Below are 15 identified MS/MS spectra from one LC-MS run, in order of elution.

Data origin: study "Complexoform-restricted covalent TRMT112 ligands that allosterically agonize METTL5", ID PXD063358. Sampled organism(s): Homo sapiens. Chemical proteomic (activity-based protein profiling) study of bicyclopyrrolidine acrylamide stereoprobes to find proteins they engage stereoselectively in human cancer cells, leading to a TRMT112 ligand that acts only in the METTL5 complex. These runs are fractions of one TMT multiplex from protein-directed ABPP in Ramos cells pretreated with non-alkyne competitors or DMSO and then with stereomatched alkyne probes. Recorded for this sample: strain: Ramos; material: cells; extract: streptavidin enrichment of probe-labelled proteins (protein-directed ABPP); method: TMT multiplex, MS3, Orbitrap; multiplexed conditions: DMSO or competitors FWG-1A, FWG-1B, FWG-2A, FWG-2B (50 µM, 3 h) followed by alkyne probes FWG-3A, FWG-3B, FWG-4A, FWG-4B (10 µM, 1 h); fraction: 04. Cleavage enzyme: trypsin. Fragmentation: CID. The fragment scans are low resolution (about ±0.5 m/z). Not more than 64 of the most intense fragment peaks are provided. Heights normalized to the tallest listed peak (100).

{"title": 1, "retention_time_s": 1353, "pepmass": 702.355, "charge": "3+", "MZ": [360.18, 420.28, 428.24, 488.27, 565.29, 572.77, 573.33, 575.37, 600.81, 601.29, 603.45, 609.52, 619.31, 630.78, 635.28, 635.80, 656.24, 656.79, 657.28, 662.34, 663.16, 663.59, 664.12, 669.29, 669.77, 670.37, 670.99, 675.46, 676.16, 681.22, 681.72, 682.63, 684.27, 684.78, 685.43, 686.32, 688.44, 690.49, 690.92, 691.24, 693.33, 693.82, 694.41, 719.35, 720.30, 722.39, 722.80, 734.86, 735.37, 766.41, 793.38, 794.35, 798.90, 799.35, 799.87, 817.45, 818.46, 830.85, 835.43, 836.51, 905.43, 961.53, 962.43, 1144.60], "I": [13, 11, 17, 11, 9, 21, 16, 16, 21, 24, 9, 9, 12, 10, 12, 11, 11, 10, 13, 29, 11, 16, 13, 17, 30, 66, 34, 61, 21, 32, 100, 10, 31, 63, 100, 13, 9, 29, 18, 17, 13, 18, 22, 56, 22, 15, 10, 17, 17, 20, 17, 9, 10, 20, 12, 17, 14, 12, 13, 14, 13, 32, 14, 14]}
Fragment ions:
* 360.18 = y4
* 488.27 = y5
* 575.37 = y6
* 662.34 = y7
* 719.35 = y8
* 905.43 = y10
* 1144.60 = y13
* 572.77 = y13(2+)
* 656.79 = y15(2+)
* 619.31 = b4
* 793.38 = b6
* 961.53 = b8
* 565.29 = b10(2+)
* 600.81 = b11(2+)
* 693.82 = b13(2+)
* 722.39 = b14(2+)
* 688.44 = b5-H2O
* 684.78 = b13-H2O(2+)
* 663.16 = y7+i
* 720.30 = y8+i
* 794.35 = b6+i
* 962.43 = b8+i
Candidate peptides: {"[TMTpro]-GDAASSPAPAASVGSSQGGAR": 0.99}
Formula: C79[13C]7H142N26[15N]2O33; Monoisotopic mass: 2104.0470 Da

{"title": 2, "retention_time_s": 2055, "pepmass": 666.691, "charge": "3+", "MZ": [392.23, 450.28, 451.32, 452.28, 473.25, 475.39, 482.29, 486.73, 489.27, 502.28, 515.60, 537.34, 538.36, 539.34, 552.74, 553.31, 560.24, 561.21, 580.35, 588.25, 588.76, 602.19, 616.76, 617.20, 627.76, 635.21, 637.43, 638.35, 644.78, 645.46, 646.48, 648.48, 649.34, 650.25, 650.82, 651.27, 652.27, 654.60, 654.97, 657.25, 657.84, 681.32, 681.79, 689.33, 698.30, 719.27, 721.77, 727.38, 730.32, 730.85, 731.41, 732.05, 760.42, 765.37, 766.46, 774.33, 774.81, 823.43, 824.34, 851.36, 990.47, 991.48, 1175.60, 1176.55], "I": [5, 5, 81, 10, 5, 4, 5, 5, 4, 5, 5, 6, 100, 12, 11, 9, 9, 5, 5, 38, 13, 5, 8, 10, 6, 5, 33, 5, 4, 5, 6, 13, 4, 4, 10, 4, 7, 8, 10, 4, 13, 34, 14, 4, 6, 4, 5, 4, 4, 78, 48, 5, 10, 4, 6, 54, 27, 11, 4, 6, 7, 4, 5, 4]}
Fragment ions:
* 451.32 = y1
* 538.36 = y2
* 637.43 = y3
* 766.46 = y4
* 823.43 = y5
* 392.23 = b1
* 489.27 = b2
* 689.33 = b4
* 760.42 = b5
* 990.47 = b7
* 552.74 = b9(2+)
* 1175.60 = b10
* 588.25 = b10(2+)
* 617.20 = b11(2+)
* 681.32 = b12(2+)
* 730.85 = b13(2+)
* 774.33 = b14(2+)
* 560.24 = y9-H2O(2+)
* 452.28 = y1+i
* 539.34 = y2+i
* 638.35 = y3+i
* 824.34 = y5+i
* 991.48 = b7+i
* 1176.55 = b10+i
Candidate peptides: {"[TMTpro]-SPEAATEGGAGEVSK[TMTpro]": 0.99}
Formula: C72[13C]14H142N18[15N]4O31; Monoisotopic mass: 1997.0562 Da

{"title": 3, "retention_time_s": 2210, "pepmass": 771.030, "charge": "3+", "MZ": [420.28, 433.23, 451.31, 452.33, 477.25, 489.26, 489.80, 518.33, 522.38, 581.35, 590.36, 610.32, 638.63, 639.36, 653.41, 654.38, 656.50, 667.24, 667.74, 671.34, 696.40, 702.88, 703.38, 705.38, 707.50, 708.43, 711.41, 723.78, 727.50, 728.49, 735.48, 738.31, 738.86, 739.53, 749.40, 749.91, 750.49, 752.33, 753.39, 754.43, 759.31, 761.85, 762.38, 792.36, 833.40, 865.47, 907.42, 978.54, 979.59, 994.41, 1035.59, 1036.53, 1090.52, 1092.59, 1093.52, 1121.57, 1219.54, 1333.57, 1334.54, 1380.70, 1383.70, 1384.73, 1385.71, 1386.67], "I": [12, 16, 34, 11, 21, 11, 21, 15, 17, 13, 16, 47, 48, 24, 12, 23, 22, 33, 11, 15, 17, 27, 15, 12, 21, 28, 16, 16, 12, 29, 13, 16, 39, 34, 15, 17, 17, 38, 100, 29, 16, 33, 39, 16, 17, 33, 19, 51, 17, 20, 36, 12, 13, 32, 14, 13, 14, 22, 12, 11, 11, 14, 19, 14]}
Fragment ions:
* 489.26 = y4
* 590.36 = y5
* 705.38 = y6
* 792.36 = y7
* 907.42 = y8
* 994.41 = y9
* 1219.54 = y11
* 610.32 = y11(2+)
* 638.63 = y12(2+)
* 1333.57 = y13
* 667.24 = y13(2+)
* 723.78 = y14(2+)
* 433.23 = b2
* 752.33 = b5
* 865.47 = b6
* 978.54 = b7
* 1035.59 = b8
* 1092.59 = b9
* 702.88 = b12(2+)
* 979.59 = b7+i
* 1036.53 = b8+i
* 1093.52 = b9+i
* 1334.54 = y13+i
Candidate peptides: {"[TMTpro]-GADGM[Oxidation]ILGGPQSDSDTDAQR": 0.99}
Formula: C86[13C]7H152N26[15N]2O38S; Monoisotopic mass: 2310.0719 Da

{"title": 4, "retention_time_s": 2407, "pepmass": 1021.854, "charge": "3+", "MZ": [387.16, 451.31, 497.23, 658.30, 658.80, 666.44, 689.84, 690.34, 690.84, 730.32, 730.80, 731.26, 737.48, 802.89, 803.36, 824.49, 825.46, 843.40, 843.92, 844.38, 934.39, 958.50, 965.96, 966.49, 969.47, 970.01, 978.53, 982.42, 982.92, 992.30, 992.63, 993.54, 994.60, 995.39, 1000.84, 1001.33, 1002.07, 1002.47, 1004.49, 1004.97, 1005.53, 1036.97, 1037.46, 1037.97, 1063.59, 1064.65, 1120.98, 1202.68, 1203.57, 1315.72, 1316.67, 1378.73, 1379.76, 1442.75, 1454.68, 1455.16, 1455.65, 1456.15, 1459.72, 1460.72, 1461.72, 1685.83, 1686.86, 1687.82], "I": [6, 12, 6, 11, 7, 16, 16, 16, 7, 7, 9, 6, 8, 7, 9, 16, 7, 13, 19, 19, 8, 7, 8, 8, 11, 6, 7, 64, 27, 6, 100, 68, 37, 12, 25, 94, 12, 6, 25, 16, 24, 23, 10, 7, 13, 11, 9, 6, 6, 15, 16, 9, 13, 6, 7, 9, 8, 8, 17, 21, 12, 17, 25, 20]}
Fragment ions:
* 451.31 = y1
* 666.44 = y3
* 737.48 = y4
* 824.49 = y5
* 992.63 = y7
* 1063.59 = y8
* 1378.73 = y11
* 690.34 = y11(2+)
* 803.36 = y13(2+)
* 1202.68 = b8
* 1315.72 = b9
* 1459.72 = b11
* 730.32 = b11(2+)
* 1685.83 = b13
* 843.40 = b13(2+)
* 965.96 = b15(2+)
* 1001.33 = b16(2+)
* 1036.97 = b17(2+)
* 1120.98 = b19(2+)
* 1442.75 = b11-NH3
* 825.46 = y5+i
* 993.54 = y7+i
Candidate peptides: {"[TMTpro]-ARGPEEEEIGSPEPM[Oxidation]AAPASASQK[TMTpro]": 0.90}
Formula: C117[13C]14H213N31[15N]4O46S; Monoisotopic mass: 3062.5476 Da

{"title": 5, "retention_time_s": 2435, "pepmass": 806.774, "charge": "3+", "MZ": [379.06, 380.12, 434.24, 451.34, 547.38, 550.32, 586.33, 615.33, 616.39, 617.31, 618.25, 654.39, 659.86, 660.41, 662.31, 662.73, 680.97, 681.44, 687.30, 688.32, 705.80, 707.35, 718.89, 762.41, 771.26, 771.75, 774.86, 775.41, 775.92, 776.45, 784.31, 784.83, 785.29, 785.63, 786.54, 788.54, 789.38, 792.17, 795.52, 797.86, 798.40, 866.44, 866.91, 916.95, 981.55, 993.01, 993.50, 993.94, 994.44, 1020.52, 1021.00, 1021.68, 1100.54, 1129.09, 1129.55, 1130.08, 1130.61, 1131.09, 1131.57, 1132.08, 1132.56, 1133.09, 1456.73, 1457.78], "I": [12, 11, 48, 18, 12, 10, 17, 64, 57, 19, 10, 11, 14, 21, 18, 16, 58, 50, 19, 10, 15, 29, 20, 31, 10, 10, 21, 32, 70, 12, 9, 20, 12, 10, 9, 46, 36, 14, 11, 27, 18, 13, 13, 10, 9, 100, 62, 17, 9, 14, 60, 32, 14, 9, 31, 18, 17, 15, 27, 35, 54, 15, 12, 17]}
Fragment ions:
* 586.33 = y6
* 687.30 = y7
* 1100.54 = y11
* 615.33 = y12(2+)
* 993.01 = y16(2+)
* 434.24 = b1
* 659.86 = b6(2+)
* 866.44 = b10(2+)
* 916.95 = b11(2+)
* 688.32 = y7+i
Candidate peptides: {"[TMTpro]-EPPK[TMTpro]EETAQLTGPEAGR": 0.90}
Formula: C92[13C]14H174N24[15N]4O35; Monoisotopic mass: 2417.3047 Da

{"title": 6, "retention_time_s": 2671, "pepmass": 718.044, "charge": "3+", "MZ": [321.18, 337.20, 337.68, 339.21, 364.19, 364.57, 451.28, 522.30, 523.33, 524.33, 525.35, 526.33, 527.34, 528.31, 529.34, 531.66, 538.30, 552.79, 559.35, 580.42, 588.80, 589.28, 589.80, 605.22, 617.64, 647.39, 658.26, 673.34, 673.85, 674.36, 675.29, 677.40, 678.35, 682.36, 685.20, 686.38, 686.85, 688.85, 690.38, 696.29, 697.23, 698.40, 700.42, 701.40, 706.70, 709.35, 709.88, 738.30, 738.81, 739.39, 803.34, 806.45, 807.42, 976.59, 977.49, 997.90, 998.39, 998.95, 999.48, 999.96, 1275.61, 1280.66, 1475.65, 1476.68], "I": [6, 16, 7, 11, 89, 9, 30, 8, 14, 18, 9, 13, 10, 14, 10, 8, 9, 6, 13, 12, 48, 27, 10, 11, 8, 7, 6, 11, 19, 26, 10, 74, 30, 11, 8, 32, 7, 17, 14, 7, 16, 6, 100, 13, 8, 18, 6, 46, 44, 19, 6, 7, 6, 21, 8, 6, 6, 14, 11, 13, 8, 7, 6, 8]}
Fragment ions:
* 451.28 = y1
* 580.42 = y2
* 677.40 = y3
* 339.21 = y3(2+)
* 806.45 = y4
* 976.59 = y6
* 673.34 = b3
* 337.20 = b3(2+)
* 531.66 = b6(2+)
* 588.80 = b7(2+)
* 617.64 = b8(2+)
* 673.85 = b9(2+)
* 1475.65 = b10
* 738.30 = b10(2+)
* 522.30 = b6-H2O(2+)
* 678.35 = y3+i
* 977.49 = y6+i
Candidate peptides: {"[TMTpro]-RPDQMEDGLEPEK[TMTpro]": 0.99}
Formula: C79[13C]14H152N20[15N]4O31S; Monoisotopic mass: 2151.1127 Da

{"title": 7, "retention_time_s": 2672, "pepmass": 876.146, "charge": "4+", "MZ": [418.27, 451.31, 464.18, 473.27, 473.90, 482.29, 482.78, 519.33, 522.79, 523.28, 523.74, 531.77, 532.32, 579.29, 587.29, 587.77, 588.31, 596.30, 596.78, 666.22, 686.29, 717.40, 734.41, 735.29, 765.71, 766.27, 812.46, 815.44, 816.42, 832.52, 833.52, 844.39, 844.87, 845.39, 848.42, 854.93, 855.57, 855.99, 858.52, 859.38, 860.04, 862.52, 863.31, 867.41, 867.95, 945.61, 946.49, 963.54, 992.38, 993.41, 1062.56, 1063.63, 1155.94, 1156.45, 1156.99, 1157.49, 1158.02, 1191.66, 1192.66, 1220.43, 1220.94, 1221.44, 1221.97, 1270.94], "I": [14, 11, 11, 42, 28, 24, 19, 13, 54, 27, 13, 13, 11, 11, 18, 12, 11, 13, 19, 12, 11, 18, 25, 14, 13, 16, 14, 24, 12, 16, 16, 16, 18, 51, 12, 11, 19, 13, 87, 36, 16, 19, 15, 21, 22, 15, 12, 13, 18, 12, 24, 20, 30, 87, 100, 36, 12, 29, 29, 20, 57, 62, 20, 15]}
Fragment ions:
* 464.18 = y4
* 579.29 = y5
* 666.22 = y6
* 992.38 = y9
* 765.71 = y14(2+)
* 1156.45 = y21(2+)
* 1220.94 = y22(2+)
* 418.27 = b1
* 519.33 = b2
* 734.41 = b4
* 862.52 = b5
* 963.54 = b6
* 1062.56 = b7
* 1191.66 = b8
* 717.40 = b4-NH3
* 844.39 = b5-H2O
* 845.39 = b5-NH3
* 735.29 = b4+i
* 993.41 = y9+i
* 1063.63 = b7+i
Candidate peptides: {"[TMTpro]-LTSQQTVEPAQNQEIC[Carbamidomethyl]SSGM[Oxidation]DPNSDDSSR": 0.90}
Formula: C132[13C]7H226N40[15N]2O59S2; Monoisotopic mass: 3500.5592 Da

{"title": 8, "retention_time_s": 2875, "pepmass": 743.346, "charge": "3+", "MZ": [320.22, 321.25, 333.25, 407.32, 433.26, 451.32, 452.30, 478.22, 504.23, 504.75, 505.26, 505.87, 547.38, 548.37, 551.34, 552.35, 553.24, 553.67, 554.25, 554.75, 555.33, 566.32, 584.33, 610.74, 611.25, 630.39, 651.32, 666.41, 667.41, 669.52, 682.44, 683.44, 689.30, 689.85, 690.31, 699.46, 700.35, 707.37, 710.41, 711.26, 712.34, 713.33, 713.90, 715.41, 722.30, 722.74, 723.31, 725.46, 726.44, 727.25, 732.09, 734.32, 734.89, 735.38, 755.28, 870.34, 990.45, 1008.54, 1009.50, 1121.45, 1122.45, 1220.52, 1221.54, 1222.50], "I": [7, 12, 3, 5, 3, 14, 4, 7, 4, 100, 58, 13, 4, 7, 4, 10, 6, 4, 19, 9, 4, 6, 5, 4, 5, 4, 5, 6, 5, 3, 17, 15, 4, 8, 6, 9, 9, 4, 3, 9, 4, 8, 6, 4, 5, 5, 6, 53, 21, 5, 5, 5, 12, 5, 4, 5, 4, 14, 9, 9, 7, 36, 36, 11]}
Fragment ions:
* 451.32 = y1
* 566.32 = y2
* 1008.54 = y6
* 554.25 = y7(2+)
* 504.75 = b8(2+)
* 1121.45 = b9
* 1220.52 = b10
* 548.37 = y2-H2O
* 552.35 = b9-H2O(2+)
* 452.30 = y1+i
* 1009.50 = y6+i
* 1122.45 = b9+i
Candidate peptides: {"[Acetyl]-M[Oxidation]DYSHQTSLVPC[Carbamidomethyl]GQDK[TMTpro]": 0.90}
Formula: C87[13C]7H147N23[15N]2O33S2; Monoisotopic mass: 2227.0210 Da

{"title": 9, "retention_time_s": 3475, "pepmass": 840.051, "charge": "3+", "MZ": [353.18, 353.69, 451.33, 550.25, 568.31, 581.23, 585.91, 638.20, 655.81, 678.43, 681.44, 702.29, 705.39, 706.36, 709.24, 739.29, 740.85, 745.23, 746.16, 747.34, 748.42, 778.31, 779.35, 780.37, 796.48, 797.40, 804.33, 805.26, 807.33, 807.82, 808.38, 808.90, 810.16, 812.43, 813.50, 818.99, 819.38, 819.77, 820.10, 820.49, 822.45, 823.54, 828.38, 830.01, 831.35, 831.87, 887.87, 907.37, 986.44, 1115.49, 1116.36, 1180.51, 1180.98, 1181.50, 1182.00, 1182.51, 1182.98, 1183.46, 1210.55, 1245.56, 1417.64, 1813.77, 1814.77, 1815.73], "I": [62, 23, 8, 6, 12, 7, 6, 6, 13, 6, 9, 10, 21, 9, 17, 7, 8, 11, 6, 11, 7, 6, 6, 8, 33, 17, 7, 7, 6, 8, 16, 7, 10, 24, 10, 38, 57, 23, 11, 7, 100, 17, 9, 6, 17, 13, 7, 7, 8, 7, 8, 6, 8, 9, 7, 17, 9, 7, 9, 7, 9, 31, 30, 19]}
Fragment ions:
* 745.23 = y5
* 986.44 = y7
* 1115.49 = y8
* 1813.77 = y14
* 907.37 = y14(2+)
* 705.39 = b3
* 353.18 = b3(2+)
* 581.23 = b7(2+)
* 638.20 = b8(2+)
* 702.29 = b9(2+)
* 831.35 = b11(2+)
* 568.31 = y4-NH3
* 706.36 = b3+i
* 746.16 = y5+i
* 1814.77 = y14+i
Candidate peptides: {"[TMTpro]-REDPQAC[Carbamidomethyl]IEEQLC[Carbamidomethyl]YSC[Carbamidomethyl]R": 0.90}
Formula: C96[13C]7H165N29[15N]2O36S3; Monoisotopic mass: 2517.1371 Da

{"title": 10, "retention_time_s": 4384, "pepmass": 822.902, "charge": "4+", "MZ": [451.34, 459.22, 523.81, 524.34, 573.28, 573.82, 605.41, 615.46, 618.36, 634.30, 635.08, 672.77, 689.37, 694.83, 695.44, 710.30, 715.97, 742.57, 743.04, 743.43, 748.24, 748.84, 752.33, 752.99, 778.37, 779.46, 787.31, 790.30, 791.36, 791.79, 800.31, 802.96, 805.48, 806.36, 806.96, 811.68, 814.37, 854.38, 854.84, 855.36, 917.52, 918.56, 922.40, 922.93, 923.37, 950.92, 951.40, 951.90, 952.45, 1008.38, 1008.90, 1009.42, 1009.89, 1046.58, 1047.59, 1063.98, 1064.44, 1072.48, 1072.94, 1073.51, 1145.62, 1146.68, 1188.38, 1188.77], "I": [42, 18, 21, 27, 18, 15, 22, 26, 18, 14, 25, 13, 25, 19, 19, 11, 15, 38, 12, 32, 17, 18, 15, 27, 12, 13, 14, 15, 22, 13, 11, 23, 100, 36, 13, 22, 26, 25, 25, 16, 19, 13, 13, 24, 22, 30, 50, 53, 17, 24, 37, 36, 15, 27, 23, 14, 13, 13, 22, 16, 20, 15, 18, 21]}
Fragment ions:
* 451.34 = y1
* 605.41 = y3
* 922.40 = y13(2+)
* 1008.90 = y15(2+)
* 1072.48 = y16(2+)
* 618.36 = b3
* 689.37 = b4
* 917.52 = b6
* 1046.58 = b7
* 1145.62 = b8
* 950.92 = y14(2+) or b15(2+)
* 918.56 = b6+i
* 1047.59 = b7+i
* 1146.68 = b8+i
Candidate peptides: {"[TMTpro]-ELAAEVEVQDGPNEDGEM[Oxidation]FM[Oxidation]RPGK[TMTpro]": 0.99}
Formula: C127[13C]14H224N32[15N]4O49S2; Monoisotopic mass: 3287.5935 Da

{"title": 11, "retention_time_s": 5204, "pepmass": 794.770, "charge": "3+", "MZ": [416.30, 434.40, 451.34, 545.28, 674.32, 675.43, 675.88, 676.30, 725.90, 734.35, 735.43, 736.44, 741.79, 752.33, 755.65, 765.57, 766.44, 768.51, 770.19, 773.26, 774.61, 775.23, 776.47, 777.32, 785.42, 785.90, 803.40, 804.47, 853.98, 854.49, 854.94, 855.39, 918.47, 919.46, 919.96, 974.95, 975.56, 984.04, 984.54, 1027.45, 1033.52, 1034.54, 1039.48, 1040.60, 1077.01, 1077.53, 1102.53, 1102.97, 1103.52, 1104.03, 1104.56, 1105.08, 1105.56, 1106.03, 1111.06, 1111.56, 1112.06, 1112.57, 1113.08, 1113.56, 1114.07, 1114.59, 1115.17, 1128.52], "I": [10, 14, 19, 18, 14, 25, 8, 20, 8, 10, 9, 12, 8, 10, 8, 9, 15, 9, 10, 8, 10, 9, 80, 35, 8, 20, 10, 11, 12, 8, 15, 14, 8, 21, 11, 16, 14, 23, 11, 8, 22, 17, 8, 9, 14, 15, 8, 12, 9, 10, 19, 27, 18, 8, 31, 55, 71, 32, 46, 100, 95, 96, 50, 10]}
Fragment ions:
* 416.30 = y3
* 545.28 = y4
* 674.32 = y5
* 803.40 = y6
* 1033.52 = y8
* 853.98 = y11(2+)
* 918.47 = y12(2+)
* 434.40 = b1
* 804.47 = b4
* 675.43 = b6(2+)
* 725.90 = b7(2+)
* 854.94 = b9(2+)
* 919.46 = b10(2+)
* 984.04 = b11(2+)
* 1040.60 = b12(2+)
* 1104.56 = b13(2+)
* 785.42 = y6-H2O
* 974.95 = y13(2+) or b11-H2O(2+)
* 1034.54 = y8+i
Candidate peptides: {"[TMTpro]-ELEQLK[TMTpro]TEEEELQR": 0.99}
Formula: C90[13C]14H174N22[15N]4O36; Monoisotopic mass: 2381.2935 Da

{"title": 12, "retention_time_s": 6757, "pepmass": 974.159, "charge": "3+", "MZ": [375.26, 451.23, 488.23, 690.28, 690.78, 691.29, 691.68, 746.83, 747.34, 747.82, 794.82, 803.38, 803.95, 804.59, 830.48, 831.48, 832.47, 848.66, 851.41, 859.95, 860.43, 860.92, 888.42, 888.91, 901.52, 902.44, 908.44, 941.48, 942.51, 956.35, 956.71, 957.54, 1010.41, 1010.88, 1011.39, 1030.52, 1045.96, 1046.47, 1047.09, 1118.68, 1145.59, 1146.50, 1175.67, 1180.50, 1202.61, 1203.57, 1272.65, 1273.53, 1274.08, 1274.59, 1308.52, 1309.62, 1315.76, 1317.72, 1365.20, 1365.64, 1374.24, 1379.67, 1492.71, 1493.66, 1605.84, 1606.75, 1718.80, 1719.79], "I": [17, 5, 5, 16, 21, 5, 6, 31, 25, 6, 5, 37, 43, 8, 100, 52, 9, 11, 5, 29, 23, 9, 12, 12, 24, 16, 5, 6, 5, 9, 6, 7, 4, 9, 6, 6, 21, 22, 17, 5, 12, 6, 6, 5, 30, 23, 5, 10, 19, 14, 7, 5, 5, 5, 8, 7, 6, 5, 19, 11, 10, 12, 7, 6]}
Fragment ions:
* 375.26 = y3
* 830.48 = y8
* 901.52 = y9
* 451.23 = y9(2+)
* 1030.52 = y10
* 1145.59 = y11
* 1202.61 = y12
* 1315.76 = y13
* 1180.50 = b9
* 1308.52 = b10
* 1379.67 = b11
* 690.28 = b11(2+)
* 1492.71 = b12
* 746.83 = b12(2+)
* 1605.84 = b13
* 803.38 = b13(2+)
* 1718.80 = b14
* 859.95 = b14(2+)
* 888.91 = b15(2+)
* 1010.88 = b17(2+)
* 1046.47 = b18(2+)
* 1274.08 = b23(2+)
* 831.48 = y8+i
* 902.44 = y9+i
* 1146.50 = y11+i
* 1203.57 = y12+i
* 1309.62 = b10+i
* 1493.66 = b12+i
* 1606.75 = b13+i
* 1719.79 = b14+i
Candidate peptides: {"[TMTpro]-AEADTDSDAQALLLGDEAPSSAISLR": 0.99}
Formula: C116[13C]7H203N31[15N]2O48; Monoisotopic mass: 2919.4634 Da

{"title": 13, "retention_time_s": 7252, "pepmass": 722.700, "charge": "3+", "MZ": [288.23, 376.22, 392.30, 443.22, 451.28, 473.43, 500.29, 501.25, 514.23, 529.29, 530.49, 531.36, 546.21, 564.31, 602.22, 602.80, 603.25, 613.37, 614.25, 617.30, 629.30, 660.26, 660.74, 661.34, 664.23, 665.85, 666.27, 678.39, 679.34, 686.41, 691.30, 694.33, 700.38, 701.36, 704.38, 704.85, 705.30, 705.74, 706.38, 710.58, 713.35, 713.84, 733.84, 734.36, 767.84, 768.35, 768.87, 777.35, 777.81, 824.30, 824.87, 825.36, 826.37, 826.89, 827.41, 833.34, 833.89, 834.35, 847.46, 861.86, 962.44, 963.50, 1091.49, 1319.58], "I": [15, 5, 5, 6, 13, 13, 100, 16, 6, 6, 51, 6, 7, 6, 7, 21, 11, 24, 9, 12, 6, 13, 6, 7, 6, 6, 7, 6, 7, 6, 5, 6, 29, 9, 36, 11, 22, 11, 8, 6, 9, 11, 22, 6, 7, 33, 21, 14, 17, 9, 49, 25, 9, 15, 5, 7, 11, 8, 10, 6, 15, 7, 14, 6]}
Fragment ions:
* 288.23 = y2
* 500.29 = y4
* 613.37 = y5
* 700.38 = y6
* 847.46 = y7
* 962.44 = y8
* 376.22 = b1
* 617.30 = b3
* 1091.49 = b7
* 602.80 = b8(2+)
* 1319.58 = b9
* 660.26 = b9(2+)
* 733.84 = b10(2+)
* 777.81 = b11(2+)
* 833.89 = b12(2+)
* 529.29 = y9-H2O(2+)
* 768.35 = b11-H2O(2+)
* 824.87 = b12-H2O(2+)
* 501.25 = y4+i
* 614.25 = y5+i
* 701.36 = y6+i
* 963.50 = y8+i
Candidate peptides: {"[TMTpro]-ALQEDDDLDFSLPDIR": 0.99}
Formula: C88[13C]7H149N21[15N]2O34; Monoisotopic mass: 2165.0813 Da

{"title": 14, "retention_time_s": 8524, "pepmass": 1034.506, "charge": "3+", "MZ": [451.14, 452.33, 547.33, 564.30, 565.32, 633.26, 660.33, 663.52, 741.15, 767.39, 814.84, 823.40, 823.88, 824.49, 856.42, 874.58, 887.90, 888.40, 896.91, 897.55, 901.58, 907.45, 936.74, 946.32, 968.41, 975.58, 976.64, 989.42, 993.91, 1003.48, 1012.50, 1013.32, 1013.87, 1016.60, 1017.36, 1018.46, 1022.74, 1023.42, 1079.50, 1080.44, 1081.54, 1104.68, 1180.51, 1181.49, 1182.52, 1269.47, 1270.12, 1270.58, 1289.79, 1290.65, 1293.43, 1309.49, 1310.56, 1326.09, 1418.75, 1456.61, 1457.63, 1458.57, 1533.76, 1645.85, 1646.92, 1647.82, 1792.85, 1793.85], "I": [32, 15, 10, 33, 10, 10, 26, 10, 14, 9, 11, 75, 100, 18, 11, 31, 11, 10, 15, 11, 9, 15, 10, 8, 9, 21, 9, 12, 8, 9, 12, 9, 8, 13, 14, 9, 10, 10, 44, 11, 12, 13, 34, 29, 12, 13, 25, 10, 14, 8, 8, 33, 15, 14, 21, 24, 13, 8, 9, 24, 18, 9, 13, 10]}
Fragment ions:
* 451.14 = y3
* 564.30 = y4
* 907.45 = y7
* 1079.50 = y9
* 1180.51 = y10
* 1309.49 = y11
* 1456.61 = y12
* 547.33 = b2
* 660.33 = b3
* 874.58 = b5
* 975.58 = b6
* 1289.79 = b9
* 1418.75 = b10
* 1645.85 = b12
* 823.88 = b12(2+)
* 1792.85 = b13
* 896.91 = b13(2+)
* 1012.50 = b15(2+)
* 1270.12 = b20(2+)
* 565.32 = y4+i
* 976.64 = b6+i
* 1080.44 = y9+i
* 1181.49 = y10+i
* 1290.65 = b9+i
* 1310.56 = y11+i
* 1457.63 = y12+i
* 1646.92 = b12+i
* 1793.85 = b13+i
Candidate peptides: {"[TMTpro]-ELLTLTQGEENLFETGDDEVIEM[Oxidation]R": 0.99}
Formula: C126[13C]7H214N30[15N]2O50S; Monoisotopic mass: 3100.5083 Da

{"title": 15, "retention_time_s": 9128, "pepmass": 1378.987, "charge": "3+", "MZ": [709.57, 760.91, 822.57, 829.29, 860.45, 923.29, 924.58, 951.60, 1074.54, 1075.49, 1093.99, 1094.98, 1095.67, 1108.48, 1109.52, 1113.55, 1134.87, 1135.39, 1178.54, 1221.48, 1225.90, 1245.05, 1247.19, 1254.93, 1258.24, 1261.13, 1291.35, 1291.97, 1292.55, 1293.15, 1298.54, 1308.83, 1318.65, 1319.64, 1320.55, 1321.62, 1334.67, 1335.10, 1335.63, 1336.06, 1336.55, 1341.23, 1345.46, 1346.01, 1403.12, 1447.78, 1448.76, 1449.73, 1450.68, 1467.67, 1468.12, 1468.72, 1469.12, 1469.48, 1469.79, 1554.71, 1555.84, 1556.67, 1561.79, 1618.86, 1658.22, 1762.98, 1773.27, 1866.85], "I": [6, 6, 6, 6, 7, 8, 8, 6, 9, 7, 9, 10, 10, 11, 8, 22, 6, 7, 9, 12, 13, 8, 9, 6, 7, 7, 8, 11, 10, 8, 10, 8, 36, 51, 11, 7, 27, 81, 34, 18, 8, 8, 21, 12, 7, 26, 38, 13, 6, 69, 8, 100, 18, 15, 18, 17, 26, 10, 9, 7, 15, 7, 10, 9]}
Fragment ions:
* 1108.48 = y10
* 1221.48 = y11
* 1318.65 = y12
* 1447.78 = y13
* 860.45 = y16(2+)
* 1291.35 = y23(2+)
* 1335.10 = y24(2+)
* 822.57 = b5
* 1467.67 = b11
* 1554.71 = b12
* 924.58 = y17-H2O(2+)
* 1335.63 = b22-H2O(2+)
* 1448.76 = b24-H2O(2+)
* 1762.98 = b30-H2O(2+)
* 1109.52 = y10+i
Candidate peptides: {"[TMTpro]-TSESITSNEDVSPDVC[Carbamidomethyl]DEFTGIEPLSEDAIITGFR": 0.90}
Formula: C170[13C]7H277N41[15N]2O68S; Monoisotopic mass: 4133.9435 Da